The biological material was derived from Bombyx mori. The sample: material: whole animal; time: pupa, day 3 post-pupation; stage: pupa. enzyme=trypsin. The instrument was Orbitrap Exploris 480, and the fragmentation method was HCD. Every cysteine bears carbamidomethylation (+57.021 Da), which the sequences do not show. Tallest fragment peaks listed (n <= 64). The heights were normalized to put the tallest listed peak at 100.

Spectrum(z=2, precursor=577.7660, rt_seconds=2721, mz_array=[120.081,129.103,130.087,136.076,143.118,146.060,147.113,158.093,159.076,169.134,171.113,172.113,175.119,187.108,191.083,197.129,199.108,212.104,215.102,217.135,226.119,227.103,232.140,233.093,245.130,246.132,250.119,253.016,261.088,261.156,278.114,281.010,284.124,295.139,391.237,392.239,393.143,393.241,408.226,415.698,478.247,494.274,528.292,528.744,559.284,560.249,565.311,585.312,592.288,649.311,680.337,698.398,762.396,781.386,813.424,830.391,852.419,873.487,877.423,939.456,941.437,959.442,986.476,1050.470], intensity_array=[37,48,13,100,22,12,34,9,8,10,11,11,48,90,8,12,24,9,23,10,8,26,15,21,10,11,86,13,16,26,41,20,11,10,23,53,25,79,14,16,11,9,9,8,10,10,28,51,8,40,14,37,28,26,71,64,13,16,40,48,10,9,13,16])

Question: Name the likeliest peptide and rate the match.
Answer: {"NYDLGNGVM[+15.9949]R": 0.99}

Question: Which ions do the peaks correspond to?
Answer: y1 +R = 175.12 | y4 +GVM[+15.9949] = 478.25 | y5 +N = 592.29 | y6 +G = 649.31 | y7 +L = 762.40 | y8 +D = 877.42 | b2 +NY = 278.11 | b3 +D = 393.14 | y1-NH3 = 158.09 | y5-CH4SO = 528.29 | y6-CH4SO = 585.31 | y7-CH4SO = 698.40 | y8-CH4SO = 813.42 | b2-NH3 = 261.09 | a2 = 250.12 | Imm-Y = 136.08

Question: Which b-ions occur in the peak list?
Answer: b2 and b3.

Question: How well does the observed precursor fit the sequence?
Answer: The theoretical value, m/z 577.7666, yields a relative error of -1.0 ppm.